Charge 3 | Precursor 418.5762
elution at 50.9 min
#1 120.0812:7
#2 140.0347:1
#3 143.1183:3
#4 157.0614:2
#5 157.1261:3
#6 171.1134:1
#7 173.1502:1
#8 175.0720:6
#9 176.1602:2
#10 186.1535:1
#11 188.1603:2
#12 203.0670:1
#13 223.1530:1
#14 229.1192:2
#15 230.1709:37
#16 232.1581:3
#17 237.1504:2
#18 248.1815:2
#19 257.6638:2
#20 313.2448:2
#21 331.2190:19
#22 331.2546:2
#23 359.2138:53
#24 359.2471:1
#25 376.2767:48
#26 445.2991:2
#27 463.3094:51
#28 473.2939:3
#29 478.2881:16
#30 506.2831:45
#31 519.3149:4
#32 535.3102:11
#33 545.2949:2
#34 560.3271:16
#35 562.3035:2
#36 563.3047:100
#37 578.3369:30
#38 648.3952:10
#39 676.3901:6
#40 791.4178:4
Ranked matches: {"[+229.1629]-EFGLDSK[+229.1629]": "firm"}
Modified residues: a TMT 6/10/11-plex tag on the N-terminus and a TMT 6/10/11-plex tag on K7; Molecular formula: C51[13C]8H94N10[15N]2O17; Precursor mass error: -0.1 ppm; Explained intensity: 94%; Bonds covered: 6 of 6; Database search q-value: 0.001; Source protein: fumarate hydratase (Fum1, Q8SXM1); Precursor neutral mass: 1252.707 Da; Residues the ladder does not order: none
Matched peaks: 376.28 is y(1) +K[+229.1629] | 463.31 is y(2) +S | 232.16 is y(2)^2 | 578.34 is y(3) +D | 359.21 is b(1) +[+229.1629]-E | 506.28 is b(2) +F | 563.30 is b(3) +G | 676.39 is b(4) +L | 791.42 is b(5) +D | 359.25 is y(1)-NH3 | 445.30 is y(2)-H2O | 223.15 is y(2)-H2O^2 | 560.33 is y(3)-H2O | 545.29 is b(3)-H2O | 331.22 is a(1) | 478.29 is a(2) | 535.31 is a(3) | 648.40 is a(4) | 143.12 is internal GL-CO | 171.11 is internal GL | 175.07 is internal DS-CO | 203.07 is internal DS | 229.12 is internal LD | 120.08 is Imm-F | 230.17 is intact tag

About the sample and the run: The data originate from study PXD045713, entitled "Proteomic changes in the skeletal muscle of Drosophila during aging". Species: Drosophila melanogaster. Sample details: run type: fraction series; strain: w1118; material: thorax (skeletal muscle), male; mixed conditions: age 1 week and 8 weeks; fraction: 15. Digested with trypsin. Measured on Orbitrap Fusion (HCD).